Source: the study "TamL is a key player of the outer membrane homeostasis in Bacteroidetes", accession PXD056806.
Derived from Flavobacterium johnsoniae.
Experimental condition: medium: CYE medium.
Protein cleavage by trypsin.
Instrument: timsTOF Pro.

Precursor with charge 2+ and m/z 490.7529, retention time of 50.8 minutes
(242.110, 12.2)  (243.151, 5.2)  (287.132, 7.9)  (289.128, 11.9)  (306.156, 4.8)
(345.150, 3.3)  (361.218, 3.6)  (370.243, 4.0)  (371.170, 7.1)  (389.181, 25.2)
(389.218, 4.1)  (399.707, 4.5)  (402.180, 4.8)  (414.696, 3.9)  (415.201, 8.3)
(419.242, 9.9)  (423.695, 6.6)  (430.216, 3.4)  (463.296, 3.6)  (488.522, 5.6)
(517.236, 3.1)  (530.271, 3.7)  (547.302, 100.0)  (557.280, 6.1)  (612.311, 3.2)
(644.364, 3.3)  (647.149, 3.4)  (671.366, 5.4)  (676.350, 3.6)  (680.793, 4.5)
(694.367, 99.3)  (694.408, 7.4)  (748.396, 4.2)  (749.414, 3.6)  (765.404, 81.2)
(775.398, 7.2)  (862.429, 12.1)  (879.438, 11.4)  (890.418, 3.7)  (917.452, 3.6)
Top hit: TNAFGAIMR, confident
Modifications: none | Elemental formula: C42H69N13O12S | Intensity explained: 69% | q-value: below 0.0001 | Protein match: Asparagine--tRNA ligase (asnS, A0A1M5TF72) | Taxon: Flavobacterium johnsoniae
Interpreted peaks:
(242.110, 12.2)[unknown]  (243.151, 5.2)[unknown]  (287.132, 7.9)[b3]  (289.128, 11.9)[y2-NH3]  (306.156, 4.8)[y2]
(345.150, 3.3)[unknown]  (361.218, 3.6)[unknown]  (370.243, 4.0)[unknown]  (371.170, 7.1)[unknown]  (389.181, 25.2)[unknown]
(389.218, 4.1)[internal-FGAI]  (399.707, 4.5)[unknown]  (402.180, 4.8)[unknown]  (414.696, 3.9)[unknown]  (415.201, 8.3)[unknown]
(419.242, 9.9)[y3]  (423.695, 6.6)[unknown]  (430.216, 3.4)[unknown]  (463.296, 3.6)[unknown]  (488.522, 5.6)[unknown]
(517.236, 3.1)[unknown]  (530.271, 3.7)[y5-NH3]  (547.302, 100.0)[y5]  (557.280, 6.1)[unknown]  (612.311, 3.2)[unknown]
(644.364, 3.3)[unknown]  (647.149, 3.4)[unknown]  (671.366, 5.4)[unknown]  (676.350, 3.6)[unknown]  (680.793, 4.5)[unknown]
(694.367, 99.3)[y6]  (694.408, 7.4)[unknown]  (748.396, 4.2)[y7-NH3]  (749.414, 3.6)[unknown]  (765.404, 81.2)[y7]
(775.398, 7.2)[unknown]  (862.429, 12.1)[y8-NH3]  (879.438, 11.4)[y8]  (890.418, 3.7)[unknown]  (917.452, 3.6)[unknown]